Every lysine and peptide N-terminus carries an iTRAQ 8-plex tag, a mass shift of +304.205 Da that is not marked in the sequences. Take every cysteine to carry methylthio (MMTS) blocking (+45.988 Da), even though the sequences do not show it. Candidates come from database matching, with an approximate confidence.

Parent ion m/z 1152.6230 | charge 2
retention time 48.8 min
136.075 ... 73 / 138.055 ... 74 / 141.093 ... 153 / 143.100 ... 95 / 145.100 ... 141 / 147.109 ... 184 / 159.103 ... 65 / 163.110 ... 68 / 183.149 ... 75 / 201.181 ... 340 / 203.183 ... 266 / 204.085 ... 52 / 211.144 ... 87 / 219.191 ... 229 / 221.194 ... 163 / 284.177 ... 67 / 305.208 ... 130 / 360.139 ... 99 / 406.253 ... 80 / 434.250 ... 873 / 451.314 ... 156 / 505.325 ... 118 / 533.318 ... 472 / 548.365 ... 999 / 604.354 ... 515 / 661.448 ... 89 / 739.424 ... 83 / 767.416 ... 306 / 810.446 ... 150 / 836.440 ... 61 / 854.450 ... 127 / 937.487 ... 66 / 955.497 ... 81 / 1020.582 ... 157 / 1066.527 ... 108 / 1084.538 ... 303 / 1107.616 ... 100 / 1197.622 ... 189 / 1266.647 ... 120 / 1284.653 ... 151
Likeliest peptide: EVAYSTEISPICLPK, high, 99%
Monoisotopic mass: 2303.2367 Da; Precursor mass error: -2.3 ppm; Share of listed intensity explained: 75%; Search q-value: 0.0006; Taxon: Trichinella pseudospiralis; Neutral mass: 2303.231 Da; Order not fixed by the main ion series: P10-I11
Fragment annotation:
immonium Y: 136.08
int(PI-CO): 183.15
int(PI): 211.14
tag ion: 305.21
int(PIC): 360.14
a1: 406.25
b1: 434.25
y1: 451.31
a2: 505.33
b2: 533.32
y2: 548.37
b3: 604.35
y3: 661.45
a4: 739.42
b4: 767.42
y4: 810.45
b5-H2O: 836.44
b5: 854.45
b6-H2O: 937.49
b6: 955.50
y6: 1020.58
b7-H2O: 1066.53
b7: 1084.54
y7: 1107.62
b8: 1197.62
b9-H2O: 1266.65
b9: 1284.65

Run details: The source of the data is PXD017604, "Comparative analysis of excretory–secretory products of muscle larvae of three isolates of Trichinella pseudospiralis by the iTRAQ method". The sample was sourced from Trichinella pseudospiralis. Conditions of this sample: material: excretory-secretory products of muscle larvae; time: muscle larva stage; isolates mixed: USA, Australia, Russia (2 channels each). Protease: trypsin. Tandem mass spectra were obtained on Q Exactive.